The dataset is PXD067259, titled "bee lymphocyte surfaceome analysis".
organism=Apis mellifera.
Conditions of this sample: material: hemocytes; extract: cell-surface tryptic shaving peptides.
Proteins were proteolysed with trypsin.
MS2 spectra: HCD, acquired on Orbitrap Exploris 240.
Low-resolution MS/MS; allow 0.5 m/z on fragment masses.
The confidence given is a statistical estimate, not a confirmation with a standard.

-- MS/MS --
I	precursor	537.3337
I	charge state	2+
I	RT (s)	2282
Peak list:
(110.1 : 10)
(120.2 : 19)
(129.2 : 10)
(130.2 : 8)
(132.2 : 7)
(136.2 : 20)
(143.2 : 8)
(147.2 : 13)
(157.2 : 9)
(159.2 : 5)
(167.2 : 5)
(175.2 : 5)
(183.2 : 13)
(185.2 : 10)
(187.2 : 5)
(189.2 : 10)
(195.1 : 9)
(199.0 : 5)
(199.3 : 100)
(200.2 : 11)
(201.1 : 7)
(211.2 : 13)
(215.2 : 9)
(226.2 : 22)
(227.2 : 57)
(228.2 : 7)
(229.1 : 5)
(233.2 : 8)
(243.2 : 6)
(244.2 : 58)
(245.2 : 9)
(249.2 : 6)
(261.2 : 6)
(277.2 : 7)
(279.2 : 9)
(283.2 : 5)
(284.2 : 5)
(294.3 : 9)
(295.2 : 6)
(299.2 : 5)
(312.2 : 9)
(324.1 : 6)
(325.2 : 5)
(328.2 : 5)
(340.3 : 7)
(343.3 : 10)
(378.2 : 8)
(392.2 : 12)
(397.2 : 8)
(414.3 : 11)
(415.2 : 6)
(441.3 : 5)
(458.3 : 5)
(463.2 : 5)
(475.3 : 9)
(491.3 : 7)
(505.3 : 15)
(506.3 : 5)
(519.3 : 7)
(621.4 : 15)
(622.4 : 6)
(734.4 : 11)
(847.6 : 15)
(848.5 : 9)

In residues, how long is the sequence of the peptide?
A total of 9 residues.

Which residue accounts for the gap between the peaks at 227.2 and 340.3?
The peaks are 113.1 apart, matching leucine or isoleucine (L/I) with residue mass 113.1.

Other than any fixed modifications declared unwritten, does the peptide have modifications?
No reportable modification.

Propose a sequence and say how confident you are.
LILIYDVPK
Confidence: very high, 99%
Other candidates: -

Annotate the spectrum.
* 129.2 = y1-H2O
* 136.2 = Imm-Y
* 147.2 = y1
* 199.3 = a2
* 226.2 = y2-H2O
* 227.2 = b2
* 244.2 = y2
* 312.2 = a3
* 340.3 = b3
* 343.3 = y3
* 441.3 = y4-NH3
* 458.3 = y4
* 621.4 = y5
* 622.4 = y5 isotope
* 734.4 = y6
* 847.6 = y7
* 848.5 = y7 isotope

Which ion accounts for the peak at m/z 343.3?
m/z: 343.3 | Ion: y3 | Description: the last 3 residues (VPK), charge 1+

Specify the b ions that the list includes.
b2 and b3.

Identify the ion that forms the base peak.
m/z: 199.3 | Ion: a2 | Description: the first 2 residues (LI), charge 1+, minus CO

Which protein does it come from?
Apolipophorins (LOC408961, A0A7M7SQ18), residues 2154 to 2162.